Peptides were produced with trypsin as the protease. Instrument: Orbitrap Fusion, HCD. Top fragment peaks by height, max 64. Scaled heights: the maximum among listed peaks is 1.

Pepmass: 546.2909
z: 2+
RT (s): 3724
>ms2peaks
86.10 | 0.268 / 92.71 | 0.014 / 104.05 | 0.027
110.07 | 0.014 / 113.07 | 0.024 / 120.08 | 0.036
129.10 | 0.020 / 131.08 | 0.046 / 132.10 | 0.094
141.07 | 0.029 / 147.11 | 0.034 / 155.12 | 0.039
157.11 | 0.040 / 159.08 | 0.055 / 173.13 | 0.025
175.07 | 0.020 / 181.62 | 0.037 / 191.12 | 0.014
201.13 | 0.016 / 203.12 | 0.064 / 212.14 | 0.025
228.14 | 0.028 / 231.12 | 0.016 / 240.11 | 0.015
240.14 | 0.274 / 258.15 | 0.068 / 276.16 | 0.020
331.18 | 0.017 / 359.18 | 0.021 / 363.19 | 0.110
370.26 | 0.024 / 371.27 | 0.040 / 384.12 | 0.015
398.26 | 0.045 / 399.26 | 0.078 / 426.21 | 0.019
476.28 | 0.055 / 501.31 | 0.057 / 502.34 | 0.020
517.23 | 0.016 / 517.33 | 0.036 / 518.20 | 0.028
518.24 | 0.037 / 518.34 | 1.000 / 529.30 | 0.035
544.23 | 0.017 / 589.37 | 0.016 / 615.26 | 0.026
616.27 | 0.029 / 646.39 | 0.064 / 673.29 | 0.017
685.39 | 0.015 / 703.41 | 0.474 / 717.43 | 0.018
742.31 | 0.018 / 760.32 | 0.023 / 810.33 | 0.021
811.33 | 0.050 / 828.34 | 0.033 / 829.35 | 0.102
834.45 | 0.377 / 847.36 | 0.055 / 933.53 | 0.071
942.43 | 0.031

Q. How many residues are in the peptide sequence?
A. Its length is 11 residues.

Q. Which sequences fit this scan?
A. {"GTVMGGLLSEK": "99%"}

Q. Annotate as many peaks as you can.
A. L/I immonium (86.10); M immonium (104.05); y1-18 (129.10); a2 (131.08); b2-18 (141.07); y1 (147.11); b2 (159.08); int(TV-28) (173.13); int(TV) (201.13); int(VM-28) (203.12); int(GGL) (228.14); int(VM) (231.12); b3-18 (240.14); b3 (258.15); y2 (276.16); int(MGGL) (359.18); y3 (363.19); y4 (476.28); y5 (589.37); y6 (646.39); y7-18 (685.39); y7 (703.41); y8 (834.45); y9 (933.53)